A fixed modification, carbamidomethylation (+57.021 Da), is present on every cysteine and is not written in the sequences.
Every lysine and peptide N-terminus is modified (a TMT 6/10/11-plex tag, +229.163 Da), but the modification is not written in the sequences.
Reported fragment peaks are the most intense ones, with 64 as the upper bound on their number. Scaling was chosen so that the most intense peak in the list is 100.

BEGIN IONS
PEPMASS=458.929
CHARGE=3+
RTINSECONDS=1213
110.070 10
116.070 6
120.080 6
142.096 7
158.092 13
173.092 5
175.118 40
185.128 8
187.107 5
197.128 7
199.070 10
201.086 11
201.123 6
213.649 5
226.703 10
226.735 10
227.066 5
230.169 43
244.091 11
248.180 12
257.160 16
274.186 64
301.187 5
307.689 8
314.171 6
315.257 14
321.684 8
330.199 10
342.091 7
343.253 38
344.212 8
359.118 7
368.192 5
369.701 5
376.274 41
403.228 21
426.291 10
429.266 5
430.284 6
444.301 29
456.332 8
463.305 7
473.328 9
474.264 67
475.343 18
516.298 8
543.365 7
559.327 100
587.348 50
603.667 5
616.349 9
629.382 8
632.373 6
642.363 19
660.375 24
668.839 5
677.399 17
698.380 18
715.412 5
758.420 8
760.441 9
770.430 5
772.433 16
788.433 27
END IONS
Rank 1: LTDTQLAEVR
How sure: firm, 99%
Elemental formula: C56[13C]4H104N15[15N]O20; Monoisotopic mass: 1373.7717 Da; Share of listed intensity explained: 65%; Backbone bonds with an ion: 9 of 9; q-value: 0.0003; Protein: ATP synthase subunit delta, chloroplastic (ATPD, Q9SSS9); Order not shown by the fragments: none
Fragment annotation:
158.092 y1-NH3
173.092 int(AE-CO)
175.118 y1
185.128 int(LA)
201.086 int(AE)
230.169 tag ion
257.160 y2-NH3
274.186 y2
314.171 int(LAE)
315.257 a1
343.253 b1
403.228 y3
426.291 b2-H2O
444.301 b2
474.264 y4
559.327 b3
587.348 y5
632.373 a4
642.363 b4-H2O
660.375 b4
698.380 y6-NH3
715.412 y6
760.441 a5
788.433 b5

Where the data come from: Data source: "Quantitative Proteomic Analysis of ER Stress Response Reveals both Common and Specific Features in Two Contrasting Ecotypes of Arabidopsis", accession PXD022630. Sample: Arabidopsis thaliana. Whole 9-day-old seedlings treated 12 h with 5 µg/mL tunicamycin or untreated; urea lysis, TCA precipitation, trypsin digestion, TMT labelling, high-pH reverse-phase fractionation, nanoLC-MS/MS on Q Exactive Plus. The sample: material: whole seedlings. Digestion: trypsin. Fragment ions were generated by HCD.